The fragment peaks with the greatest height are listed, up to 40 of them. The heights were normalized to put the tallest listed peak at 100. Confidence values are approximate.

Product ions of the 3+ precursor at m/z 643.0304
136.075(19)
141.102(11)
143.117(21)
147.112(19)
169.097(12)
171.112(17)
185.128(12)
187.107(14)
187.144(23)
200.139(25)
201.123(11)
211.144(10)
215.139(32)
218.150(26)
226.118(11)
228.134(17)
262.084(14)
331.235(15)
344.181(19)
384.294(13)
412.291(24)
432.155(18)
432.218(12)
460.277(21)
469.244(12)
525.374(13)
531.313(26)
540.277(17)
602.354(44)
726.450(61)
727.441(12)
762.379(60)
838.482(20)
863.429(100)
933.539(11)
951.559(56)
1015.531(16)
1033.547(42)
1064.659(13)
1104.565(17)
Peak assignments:
* 141.102 = b3-H2O++
* 143.117 = int VA-CO
* 147.112 = y1
* 169.097 = int PA
* 171.112 = int VA
* 185.128 = int AI
* 187.144 = int LT-CO
* 200.139 = y2-H2O
* 201.123 = y2-NH3
* 211.144 = b2-NH3
* 215.139 = int LT
* 218.150 = y2
* 226.118 = int GPA
* 262.084 = int TC[Carbamidomethyl]
* 331.235 = y3
* 384.294 = a4
* 412.291 = b4
* 432.155 = int C[Carbamidomethyl]AAE
* 432.218 = y8++
* 460.277 = y4
* 525.374 = b5
* 531.313 = y5
* 602.354 = y6
* 726.450 = b8
* 762.379 = y7
* 863.429 = y8
* 933.539 = b11-H2O
* 951.559 = b11
* 1015.531 = y10-H2O
* 1033.547 = y10
* 1064.659 = b12
* 1104.565 = y11
ID: KVAIIGSGPAGLTC[Carbamidomethyl]AAELAK
Est. probability: 0.99
Modifications: carbamidomethylation on C14; Molecular formula: C84H147N23O26S; Explained intensity: 86%; Cleavages seen: 14 of 19; Precursor neutral mass: 1926.069 Da; Residues the ladder does not order: K1-I4, G6-G8

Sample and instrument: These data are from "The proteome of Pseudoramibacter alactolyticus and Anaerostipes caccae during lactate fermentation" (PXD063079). The study covers Anaerostipes caccae and Pseudoramibacter alactolyticus. Conditions of this sample: material: cells; time: mid-exponential phase. enzyme=trypsin. Fragmentation was carried out by HCD, with Q Exactive as the instrument.